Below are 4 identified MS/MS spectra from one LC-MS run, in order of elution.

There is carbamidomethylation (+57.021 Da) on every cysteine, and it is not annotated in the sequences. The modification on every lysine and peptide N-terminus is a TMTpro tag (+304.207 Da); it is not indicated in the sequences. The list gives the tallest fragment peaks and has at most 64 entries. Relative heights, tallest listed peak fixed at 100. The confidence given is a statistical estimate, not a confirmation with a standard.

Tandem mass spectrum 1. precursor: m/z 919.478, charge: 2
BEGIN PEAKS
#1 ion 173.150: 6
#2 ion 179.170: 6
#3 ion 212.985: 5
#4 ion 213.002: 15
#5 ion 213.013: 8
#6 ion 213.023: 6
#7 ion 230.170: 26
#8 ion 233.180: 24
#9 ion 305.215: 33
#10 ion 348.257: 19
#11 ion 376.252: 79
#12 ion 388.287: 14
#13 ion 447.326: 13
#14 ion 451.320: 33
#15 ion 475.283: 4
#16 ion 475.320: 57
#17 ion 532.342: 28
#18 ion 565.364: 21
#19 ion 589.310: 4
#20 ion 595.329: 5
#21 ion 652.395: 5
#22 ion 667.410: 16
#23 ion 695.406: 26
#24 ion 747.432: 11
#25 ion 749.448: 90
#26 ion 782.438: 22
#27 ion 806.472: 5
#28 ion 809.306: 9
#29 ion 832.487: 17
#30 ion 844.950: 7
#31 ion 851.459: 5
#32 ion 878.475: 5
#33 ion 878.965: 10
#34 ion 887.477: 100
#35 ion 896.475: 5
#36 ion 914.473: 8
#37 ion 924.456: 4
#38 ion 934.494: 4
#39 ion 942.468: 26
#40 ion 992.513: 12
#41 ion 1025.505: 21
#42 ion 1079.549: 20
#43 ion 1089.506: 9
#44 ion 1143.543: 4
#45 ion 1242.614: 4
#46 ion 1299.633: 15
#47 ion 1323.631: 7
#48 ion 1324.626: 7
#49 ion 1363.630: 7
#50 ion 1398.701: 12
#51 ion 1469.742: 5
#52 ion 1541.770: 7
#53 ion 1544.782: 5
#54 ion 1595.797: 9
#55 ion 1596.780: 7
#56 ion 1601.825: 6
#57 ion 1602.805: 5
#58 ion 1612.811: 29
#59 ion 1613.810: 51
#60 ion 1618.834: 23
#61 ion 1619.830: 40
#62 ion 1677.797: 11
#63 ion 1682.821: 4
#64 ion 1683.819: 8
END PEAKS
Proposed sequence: AVGYSCM(ox)PSNK, very strong, 99%
Identified fragments:
BEGIN PEAKS
#1 ion 173.150: 6 (n/a)
#2 ion 179.170: 6 (n/a)
#3 ion 212.985: 5 (n/a)
#4 ion 213.002: 15 (n/a)
#5 ion 213.013: 8 (n/a)
#6 ion 213.023: 6 (n/a)
#7 ion 230.170: 26 (n/a)
#8 ion 233.180: 24 (n/a)
#9 ion 305.215: 33 (intact tag)
#10 ion 348.257: 19 (a1)
#11 ion 376.252: 79 (b1)
#12 ion 388.287: 14 (n/a)
#13 ion 447.326: 13 (a2)
#14 ion 451.320: 33 (y1)
#15 ion 475.283: 4 (n/a)
#16 ion 475.320: 57 (b2)
#17 ion 532.342: 28 (b3)
#18 ion 565.364: 21 (y2)
#19 ion 589.310: 4 (n/a)
#20 ion 595.329: 5 (n/a)
#21 ion 652.395: 5 (y3)
#22 ion 667.410: 16 (a4)
#23 ion 695.406: 26 (b4)
#24 ion 747.432: 11 (n/a)
#25 ion 749.448: 90 (y4)
#26 ion 782.438: 22 (b5)
#27 ion 806.472: 5 (n/a)
#28 ion 809.306: 9 (n/a)
#29 ion 832.487: 17 (y5-64)
#30 ion 844.950: 7 (n/a)
#31 ion 851.459: 5 (n/a)
#32 ion 878.475: 5 (y5-18)
#33 ion 878.965: 10 (n/a)
#34 ion 887.477: 100 (precursor-64^2)
#35 ion 896.475: 5 (n/a)
#36 ion 914.473: 8 (a6)
#37 ion 924.456: 4 (b6-18)
#38 ion 934.494: 4 (n/a)
#39 ion 942.468: 26 (b6)
#40 ion 992.513: 12 (y6-64)
#41 ion 1025.505: 21 (b7-64)
#42 ion 1079.549: 20 (y7-64)
#43 ion 1089.506: 9 (b7)
#44 ion 1143.543: 4 (y7)
#45 ion 1242.614: 4 (y8-64)
#46 ion 1299.633: 15 (y9-64)
#47 ion 1323.631: 7 (b10-64)
#48 ion 1324.626: 7 (b10-64 isotope)
#49 ion 1363.630: 7 (y9)
#50 ion 1398.701: 12 (y10-64)
#51 ion 1469.742: 5 (n/a)
#52 ion 1541.770: 7 (n/a)
#53 ion 1544.782: 5 (n/a)
#54 ion 1595.797: 9 (n/a)
#55 ion 1596.780: 7 (n/a)
#56 ion 1601.825: 6 (n/a)
#57 ion 1602.805: 5 (n/a)
#58 ion 1612.811: 29 (n/a)
#59 ion 1613.810: 51 (n/a)
#60 ion 1618.834: 23 (n/a)
#61 ion 1619.830: 40 (n/a)
#62 ion 1677.797: 11 (n/a)
#63 ion 1682.821: 4 (n/a)
#64 ion 1683.819: 8 (n/a)
END PEAKS

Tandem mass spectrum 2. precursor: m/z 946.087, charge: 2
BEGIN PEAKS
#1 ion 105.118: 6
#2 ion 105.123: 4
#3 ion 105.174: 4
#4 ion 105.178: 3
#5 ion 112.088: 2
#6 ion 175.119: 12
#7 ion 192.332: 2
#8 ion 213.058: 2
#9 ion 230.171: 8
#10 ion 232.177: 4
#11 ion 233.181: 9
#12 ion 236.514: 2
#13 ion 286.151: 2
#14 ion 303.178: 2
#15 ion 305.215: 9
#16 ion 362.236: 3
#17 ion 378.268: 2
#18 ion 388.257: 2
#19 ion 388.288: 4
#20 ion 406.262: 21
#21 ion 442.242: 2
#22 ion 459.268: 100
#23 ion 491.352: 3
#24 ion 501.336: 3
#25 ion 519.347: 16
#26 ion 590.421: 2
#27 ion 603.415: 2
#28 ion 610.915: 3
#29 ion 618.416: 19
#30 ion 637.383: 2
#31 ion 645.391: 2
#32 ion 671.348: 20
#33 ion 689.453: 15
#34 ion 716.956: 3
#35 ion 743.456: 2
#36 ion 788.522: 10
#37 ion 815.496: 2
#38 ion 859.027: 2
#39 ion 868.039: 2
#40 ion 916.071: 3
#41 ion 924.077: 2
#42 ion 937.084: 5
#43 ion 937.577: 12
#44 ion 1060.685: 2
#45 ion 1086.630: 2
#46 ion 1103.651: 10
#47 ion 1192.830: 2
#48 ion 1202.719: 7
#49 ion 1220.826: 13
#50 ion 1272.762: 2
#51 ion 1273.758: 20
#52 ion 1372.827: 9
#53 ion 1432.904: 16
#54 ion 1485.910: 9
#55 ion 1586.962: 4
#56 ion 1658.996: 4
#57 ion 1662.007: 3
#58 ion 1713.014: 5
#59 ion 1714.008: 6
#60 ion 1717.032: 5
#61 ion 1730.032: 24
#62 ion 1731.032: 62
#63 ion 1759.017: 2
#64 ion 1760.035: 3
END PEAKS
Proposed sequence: TLVAVKPDGVQR, very strong, 99%
Identified fragments:
BEGIN PEAKS
#1 ion 105.118: 6 (n/a)
#2 ion 105.123: 4 (n/a)
#3 ion 105.174: 4 (n/a)
#4 ion 105.178: 3 (n/a)
#5 ion 112.088: 2 (R-17 immonium)
#6 ion 175.119: 12 (y1)
#7 ion 192.332: 2 (n/a)
#8 ion 213.058: 2 (n/a)
#9 ion 230.171: 8 (n/a)
#10 ion 232.177: 4 (n/a)
#11 ion 233.181: 9 (n/a)
#12 ion 236.514: 2 (n/a)
#13 ion 286.151: 2 (y2-17)
#14 ion 303.178: 2 (y2)
#15 ion 305.215: 9 (intact tag)
#16 ion 362.236: 3 (n/a)
#17 ion 378.268: 2 (a1)
#18 ion 388.257: 2 (n/a)
#19 ion 388.288: 4 (n/a)
#20 ion 406.262: 21 (b1)
#21 ion 442.242: 2 (y4-17)
#22 ion 459.268: 100 (y4)
#23 ion 491.352: 3 (a2)
#24 ion 501.336: 3 (b2-18)
#25 ion 519.347: 16 (b2)
#26 ion 590.421: 2 (a3)
#27 ion 603.415: 2 (int. AVK)
#28 ion 610.915: 3 (b6^2)
#29 ion 618.416: 19 (b3)
#30 ion 637.383: 2 (y9^2)
#31 ion 645.391: 2 (int. KPD)
#32 ion 671.348: 20 (y6)
#33 ion 689.453: 15 (b4)
#34 ion 716.956: 3 (b8^2)
#35 ion 743.456: 2 (y11^2)
#36 ion 788.522: 10 (b5)
#37 ion 815.496: 2 (n/a)
#38 ion 859.027: 2 (b11^2)
#39 ion 868.039: 2 (n/a)
#40 ion 916.071: 3 (n/a)
#41 ion 924.077: 2 (n/a)
#42 ion 937.084: 5 (precursor-18^2)
#43 ion 937.577: 12 (precursor-17^2)
#44 ion 1060.685: 2 (n/a)
#45 ion 1086.630: 2 (y7-17)
#46 ion 1103.651: 10 (y7)
#47 ion 1192.830: 2 (a6)
#48 ion 1202.719: 7 (y8)
#49 ion 1220.826: 13 (b6)
#50 ion 1272.762: 2 (n/a)
#51 ion 1273.758: 20 (y9)
#52 ion 1372.827: 9 (y10)
#53 ion 1432.904: 16 (b8)
#54 ion 1485.910: 9 (y11)
#55 ion 1586.962: 4 (n/a)
#56 ion 1658.996: 4 (n/a)
#57 ion 1662.007: 3 (n/a)
#58 ion 1713.014: 5 (n/a)
#59 ion 1714.008: 6 (n/a)
#60 ion 1717.032: 5 (n/a)
#61 ion 1730.032: 24 (n/a)
#62 ion 1731.032: 62 (n/a)
#63 ion 1759.017: 2 (n/a)
#64 ion 1760.035: 3 (n/a)
END PEAKS

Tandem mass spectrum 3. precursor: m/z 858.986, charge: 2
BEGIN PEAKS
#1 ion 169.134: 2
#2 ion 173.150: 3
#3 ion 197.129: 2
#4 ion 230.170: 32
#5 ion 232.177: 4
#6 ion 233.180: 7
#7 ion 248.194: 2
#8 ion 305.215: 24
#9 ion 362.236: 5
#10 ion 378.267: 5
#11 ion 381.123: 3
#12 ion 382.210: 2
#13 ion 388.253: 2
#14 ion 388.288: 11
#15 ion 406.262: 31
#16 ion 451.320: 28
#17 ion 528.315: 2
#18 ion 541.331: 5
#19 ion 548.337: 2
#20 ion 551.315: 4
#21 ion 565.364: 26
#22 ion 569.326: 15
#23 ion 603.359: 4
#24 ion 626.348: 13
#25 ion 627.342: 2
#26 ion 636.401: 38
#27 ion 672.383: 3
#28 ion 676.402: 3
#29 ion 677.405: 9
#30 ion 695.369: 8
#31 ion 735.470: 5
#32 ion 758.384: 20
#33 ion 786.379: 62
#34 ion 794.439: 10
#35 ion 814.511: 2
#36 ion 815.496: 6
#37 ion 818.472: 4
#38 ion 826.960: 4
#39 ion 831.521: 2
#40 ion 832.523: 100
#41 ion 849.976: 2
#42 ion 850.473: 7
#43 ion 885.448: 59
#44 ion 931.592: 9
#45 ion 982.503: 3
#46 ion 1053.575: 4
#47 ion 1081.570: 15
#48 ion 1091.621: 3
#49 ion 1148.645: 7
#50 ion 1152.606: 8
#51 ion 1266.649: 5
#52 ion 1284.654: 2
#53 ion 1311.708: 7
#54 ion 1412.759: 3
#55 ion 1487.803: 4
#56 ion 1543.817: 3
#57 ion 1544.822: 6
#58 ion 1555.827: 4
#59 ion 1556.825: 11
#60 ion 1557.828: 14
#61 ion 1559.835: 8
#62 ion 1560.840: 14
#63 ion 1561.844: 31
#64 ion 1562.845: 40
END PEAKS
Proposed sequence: TYGCVPVANK, very strong, 99%
Identified fragments:
BEGIN PEAKS
#1 ion 169.134: 2 (int. VP-28)
#2 ion 173.150: 3 (n/a)
#3 ion 197.129: 2 (int. VP)
#4 ion 230.170: 32 (n/a)
#5 ion 232.177: 4 (n/a)
#6 ion 233.180: 7 (n/a)
#7 ion 248.194: 2 (n/a)
#8 ion 305.215: 24 (intact tag)
#9 ion 362.236: 5 (n/a)
#10 ion 378.267: 5 (a1)
#11 ion 381.123: 3 (int. YGC)
#12 ion 382.210: 2 (int. PVAN)
#13 ion 388.253: 2 (n/a)
#14 ion 388.288: 11 (n/a)
#15 ion 406.262: 31 (b1)
#16 ion 451.320: 28 (y1)
#17 ion 528.315: 2 (n/a)
#18 ion 541.331: 5 (a2)
#19 ion 548.337: 2 (y2-17)
#20 ion 551.315: 4 (b2-18)
#21 ion 565.364: 26 (y2)
#22 ion 569.326: 15 (b2)
#23 ion 603.359: 4 (n/a)
#24 ion 626.348: 13 (b3)
#25 ion 627.342: 2 (n/a)
#26 ion 636.401: 38 (y3)
#27 ion 672.383: 3 (n/a)
#28 ion 676.402: 3 (n/a)
#29 ion 677.405: 9 (n/a)
#30 ion 695.369: 8 (n/a)
#31 ion 735.470: 5 (y4)
#32 ion 758.384: 20 (a4)
#33 ion 786.379: 62 (b4)
#34 ion 794.439: 10 (n/a)
#35 ion 814.511: 2 (n/a)
#36 ion 815.496: 6 (y5-17)
#37 ion 818.472: 4 (n/a)
#38 ion 826.960: 4 (n/a)
#39 ion 831.521: 2 (n/a)
#40 ion 832.523: 100 (y5)
#41 ion 849.976: 2 (precursor-18^2)
#42 ion 850.473: 7 (precursor-17^2)
#43 ion 885.448: 59 (b5)
#44 ion 931.592: 9 (y6)
#45 ion 982.503: 3 (b6)
#46 ion 1053.575: 4 (a7)
#47 ion 1081.570: 15 (b7)
#48 ion 1091.621: 3 (y7)
#49 ion 1148.645: 7 (y8)
#50 ion 1152.606: 8 (b8)
#51 ion 1266.649: 5 (b9)
#52 ion 1284.654: 2 (n/a)
#53 ion 1311.708: 7 (y9)
#54 ion 1412.759: 3 (n/a)
#55 ion 1487.803: 4 (n/a)
#56 ion 1543.817: 3 (n/a)
#57 ion 1544.822: 6 (n/a)
#58 ion 1555.827: 4 (n/a)
#59 ion 1556.825: 11 (n/a)
#60 ion 1557.828: 14 (n/a)
#61 ion 1559.835: 8 (n/a)
#62 ion 1560.840: 14 (n/a)
#63 ion 1561.844: 31 (n/a)
#64 ion 1562.845: 40 (n/a)
END PEAKS

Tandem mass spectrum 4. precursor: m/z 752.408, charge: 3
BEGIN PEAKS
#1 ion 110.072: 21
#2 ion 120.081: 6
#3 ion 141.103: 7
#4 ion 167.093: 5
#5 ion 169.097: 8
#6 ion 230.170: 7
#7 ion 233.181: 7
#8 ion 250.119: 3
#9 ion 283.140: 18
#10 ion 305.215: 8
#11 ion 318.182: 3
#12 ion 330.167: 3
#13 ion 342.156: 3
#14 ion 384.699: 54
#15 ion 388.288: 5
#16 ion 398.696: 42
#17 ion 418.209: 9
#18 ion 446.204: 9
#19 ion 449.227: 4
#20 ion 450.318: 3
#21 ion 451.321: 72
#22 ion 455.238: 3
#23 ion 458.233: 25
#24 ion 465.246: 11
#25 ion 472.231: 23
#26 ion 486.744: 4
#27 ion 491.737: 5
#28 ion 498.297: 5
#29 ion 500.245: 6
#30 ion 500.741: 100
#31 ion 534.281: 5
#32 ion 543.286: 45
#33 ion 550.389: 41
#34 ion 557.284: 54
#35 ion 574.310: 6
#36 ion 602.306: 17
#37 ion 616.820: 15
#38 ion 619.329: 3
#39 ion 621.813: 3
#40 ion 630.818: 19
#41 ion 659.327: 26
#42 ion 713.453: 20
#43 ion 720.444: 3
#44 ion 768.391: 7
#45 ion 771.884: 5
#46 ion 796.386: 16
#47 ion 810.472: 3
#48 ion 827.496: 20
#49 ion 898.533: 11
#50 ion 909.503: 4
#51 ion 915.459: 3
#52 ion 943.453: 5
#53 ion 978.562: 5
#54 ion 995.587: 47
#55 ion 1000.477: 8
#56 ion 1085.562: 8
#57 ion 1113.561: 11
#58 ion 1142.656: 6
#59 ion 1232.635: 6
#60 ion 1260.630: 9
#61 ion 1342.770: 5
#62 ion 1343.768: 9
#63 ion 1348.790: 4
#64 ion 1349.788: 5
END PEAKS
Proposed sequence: CHGHFGLFPANYVK, very strong, 99%
Identified fragments:
BEGIN PEAKS
#1 ion 110.072: 21 (H immonium)
#2 ion 120.081: 6 (F immonium)
#3 ion 141.103: 7 (int. PA-28)
#4 ion 167.093: 5 (n/a)
#5 ion 169.097: 8 (int. PA)
#6 ion 230.170: 7 (n/a)
#7 ion 233.181: 7 (n/a)
#8 ion 250.119: 3 (n/a)
#9 ion 283.140: 18 (int. PAN)
#10 ion 305.215: 8 (intact tag)
#11 ion 318.182: 3 (int. FGL)
#12 ion 330.167: 3 (b3^2)
#13 ion 342.156: 3 (int. GHF)
#14 ion 384.699: 54 (n/a)
#15 ion 388.288: 5 (n/a)
#16 ion 398.696: 42 (b4^2)
#17 ion 418.209: 9 (n/a)
#18 ion 446.204: 9 (int. PANY)
#19 ion 449.227: 4 (n/a)
#20 ion 450.318: 3 (n/a)
#21 ion 451.321: 72 (y1)
#22 ion 455.238: 3 (int. HFGL)
#23 ion 458.233: 25 (n/a)
#24 ion 465.246: 11 (b1)
#25 ion 472.231: 23 (b5^2)
#26 ion 486.744: 4 (n/a)
#27 ion 491.737: 5 (b6-18^2)
#28 ion 498.297: 5 (y6^2)
#29 ion 500.245: 6 (n/a)
#30 ion 500.741: 100 (b6^2)
#31 ion 534.281: 5 (n/a)
#32 ion 543.286: 45 (n/a)
#33 ion 550.389: 41 (y2)
#34 ion 557.284: 54 (b7^2)
#35 ion 574.310: 6 (a2)
#36 ion 602.306: 17 (b2)
#37 ion 616.820: 15 (n/a)
#38 ion 619.329: 3 (n/a)
#39 ion 621.813: 3 (b8-18^2)
#40 ion 630.818: 19 (b8^2)
#41 ion 659.327: 26 (b3)
#42 ion 713.453: 20 (y3)
#43 ion 720.444: 3 (n/a)
#44 ion 768.391: 7 (a4)
#45 ion 771.884: 5 (b11^2)
#46 ion 796.386: 16 (b4)
#47 ion 810.472: 3 (y4-17)
#48 ion 827.496: 20 (y4)
#49 ion 898.533: 11 (y5)
#50 ion 909.503: 4 (n/a)
#51 ion 915.459: 3 (a5)
#52 ion 943.453: 5 (b5)
#53 ion 978.562: 5 (y6-17)
#54 ion 995.587: 47 (y6)
#55 ion 1000.477: 8 (b6)
#56 ion 1085.562: 8 (a7)
#57 ion 1113.561: 11 (b7)
#58 ion 1142.656: 6 (y7)
#59 ion 1232.635: 6 (a8)
#60 ion 1260.630: 9 (b8)
#61 ion 1342.770: 5 (n/a)
#62 ion 1343.768: 9 (n/a)
#63 ion 1348.790: 4 (n/a)
#64 ion 1349.788: 5 (n/a)
END PEAKS

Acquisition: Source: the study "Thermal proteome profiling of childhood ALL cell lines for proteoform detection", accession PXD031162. The sample was sourced from Homo sapiens. Sample conditions: material: cells; health: childhood B cell precursor acute lymphoblastic leukemia; extract: soluble protein after heat treatment; fraction: 56. Digested with trypsin. Acquired on Q Exactive HF with HCD.